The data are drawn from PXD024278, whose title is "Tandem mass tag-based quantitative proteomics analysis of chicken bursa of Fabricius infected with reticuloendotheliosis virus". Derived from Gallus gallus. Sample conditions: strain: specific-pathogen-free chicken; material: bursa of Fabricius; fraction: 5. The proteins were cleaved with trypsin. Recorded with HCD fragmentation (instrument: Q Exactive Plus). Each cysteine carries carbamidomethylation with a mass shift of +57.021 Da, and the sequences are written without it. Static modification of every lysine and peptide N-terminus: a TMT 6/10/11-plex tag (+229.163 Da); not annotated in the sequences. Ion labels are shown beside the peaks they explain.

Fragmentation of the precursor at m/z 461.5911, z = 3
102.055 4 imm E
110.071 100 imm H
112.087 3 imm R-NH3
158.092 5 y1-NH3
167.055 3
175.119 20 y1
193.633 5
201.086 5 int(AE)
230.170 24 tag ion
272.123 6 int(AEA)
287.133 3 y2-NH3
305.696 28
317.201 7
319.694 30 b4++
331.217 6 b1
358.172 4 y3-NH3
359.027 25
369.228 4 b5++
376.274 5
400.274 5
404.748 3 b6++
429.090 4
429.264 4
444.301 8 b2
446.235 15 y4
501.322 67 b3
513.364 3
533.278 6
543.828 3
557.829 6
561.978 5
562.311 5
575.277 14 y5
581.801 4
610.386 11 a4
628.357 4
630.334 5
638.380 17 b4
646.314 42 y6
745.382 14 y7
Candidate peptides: {"TLGHVAEAAER": "99%"}
Molecular formula: C56[13C]4H100N17[15N]O19
Calculated mass: 1381.7517 Da
Matched intensity: 76%
Bond coverage: 8 of 10
Protein match: Arylacetamide deacetylase (AADAC, A0A8V0X9N3)
Taxon: Gallus gallus
Stretches of unproven order: A8-E10